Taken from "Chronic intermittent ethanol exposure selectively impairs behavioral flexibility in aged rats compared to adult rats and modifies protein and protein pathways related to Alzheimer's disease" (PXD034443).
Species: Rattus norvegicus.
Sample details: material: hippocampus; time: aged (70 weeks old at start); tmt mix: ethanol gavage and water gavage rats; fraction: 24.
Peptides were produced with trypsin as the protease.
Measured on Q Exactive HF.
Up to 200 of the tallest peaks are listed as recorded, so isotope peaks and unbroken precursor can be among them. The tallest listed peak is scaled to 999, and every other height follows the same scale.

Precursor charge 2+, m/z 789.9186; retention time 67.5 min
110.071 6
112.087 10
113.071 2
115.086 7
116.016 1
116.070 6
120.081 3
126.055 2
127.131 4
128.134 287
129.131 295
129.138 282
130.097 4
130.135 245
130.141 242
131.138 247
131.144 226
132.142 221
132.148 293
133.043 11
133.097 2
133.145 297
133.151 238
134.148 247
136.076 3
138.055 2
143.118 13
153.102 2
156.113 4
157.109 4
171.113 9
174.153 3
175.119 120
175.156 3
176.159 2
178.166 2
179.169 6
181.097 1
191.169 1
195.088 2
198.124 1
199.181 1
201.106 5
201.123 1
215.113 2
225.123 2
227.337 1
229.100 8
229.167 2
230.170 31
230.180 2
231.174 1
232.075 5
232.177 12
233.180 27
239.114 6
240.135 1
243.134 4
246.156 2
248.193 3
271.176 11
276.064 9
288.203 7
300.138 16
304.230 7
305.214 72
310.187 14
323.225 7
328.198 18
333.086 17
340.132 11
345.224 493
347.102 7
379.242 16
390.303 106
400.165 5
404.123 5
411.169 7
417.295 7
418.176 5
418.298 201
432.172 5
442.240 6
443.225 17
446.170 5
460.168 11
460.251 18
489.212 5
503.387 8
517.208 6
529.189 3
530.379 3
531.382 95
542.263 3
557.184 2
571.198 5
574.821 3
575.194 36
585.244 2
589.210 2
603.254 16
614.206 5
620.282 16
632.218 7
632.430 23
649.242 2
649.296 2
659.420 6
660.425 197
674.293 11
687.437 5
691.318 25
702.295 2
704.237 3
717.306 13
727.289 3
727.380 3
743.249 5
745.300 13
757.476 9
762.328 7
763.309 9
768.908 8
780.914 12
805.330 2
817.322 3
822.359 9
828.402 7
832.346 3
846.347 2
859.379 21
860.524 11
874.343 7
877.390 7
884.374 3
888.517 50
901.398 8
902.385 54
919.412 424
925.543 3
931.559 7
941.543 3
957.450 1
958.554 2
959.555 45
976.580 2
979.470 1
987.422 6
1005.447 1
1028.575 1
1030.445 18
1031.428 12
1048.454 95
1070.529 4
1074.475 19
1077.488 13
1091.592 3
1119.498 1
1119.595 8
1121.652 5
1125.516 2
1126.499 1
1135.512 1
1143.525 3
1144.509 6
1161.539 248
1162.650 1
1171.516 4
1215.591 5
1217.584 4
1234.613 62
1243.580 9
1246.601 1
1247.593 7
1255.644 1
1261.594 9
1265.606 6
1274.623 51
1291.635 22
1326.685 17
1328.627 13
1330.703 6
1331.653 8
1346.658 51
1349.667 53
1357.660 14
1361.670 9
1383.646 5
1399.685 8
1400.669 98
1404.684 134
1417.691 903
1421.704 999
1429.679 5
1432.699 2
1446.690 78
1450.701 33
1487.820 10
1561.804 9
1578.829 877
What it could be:
* [TMTpro]-IIEPMAC[Carbamidomethyl]DGLR | 99%
Modified residues: a TMTpro tag on the N-terminus and carbamidomethylation on C7
Monoisotopic mass: 1577.8230 Da
Error: -0.2 ppm
Source protein: Plasma membrane calcium-transporting ATPase 3 (Atp2b3, Q64568)
Organism: Rattus norvegicus
Neutral mass: 1577.823 Da
Fragment matches: 1578.829 [p], 345.224 [y3], 919.412 [y8], 133.145 [reporter], 129.131 [reporter], 132.148 [reporter], 128.134 [reporter], 129.138 [reporter], 1161.539 [y10], 131.138 [reporter], 134.148 [reporter], 130.135 [reporter], 130.141 [reporter], 133.151 [reporter], 131.144 [reporter], 132.142 [reporter], 418.298 [b1], 660.425 [b3], 175.119 [y1], 390.303 [a1], 531.382 [b2], 1048.454 [y9], 305.214 [intact tag], 1234.613 [b8], 902.385 [y8-NH3], 888.517 [b5], 959.555 [b6], 575.194 [internal PMAC[Carbamidomethyl]D], 691.318 [y6], 632.430 [a3], 1291.635 [b9], 1030.445 [y9-H2O], 460.251 [y4], 328.198 [y3-NH3], 333.086 [internal C[Carbamidomethyl]DG], 443.225 [y4-NH3], 300.138 [internal PMA], 603.254 [y5-NH3], 620.282 [y5], 1031.428 [y9-NH3], 780.914 [p-H2O++], 133.043 [imm(C(cam))], 860.524 [a5], 271.176 [y2-NH3], 674.293 [y6-NH3], 460.168 [internal PMAC[Carbamidomethyl]], 112.087 [imm(R-NH3)], 757.476 [b4], 822.359 [y7], 901.398 [y8-H2O], 1119.595 [b7], 503.387 [a2], 632.218 [internal PMAC[Carbamidomethyl]DG], 347.102 [internal AC[Carbamidomethyl]D], 931.559 [a6], 288.203 [y2], 1144.509 [y10-NH3], 442.240 [y4-H2O], 404.123 [internal AC[Carbamidomethyl]DG], 446.170 [internal C[Carbamidomethyl]DGL], 157.109 [y1-H2O], 127.131 [reporter], 1091.592 [a7], 941.543 [b6-H2O], 1143.525 [y10-H2O], 805.330 [y7-NH3]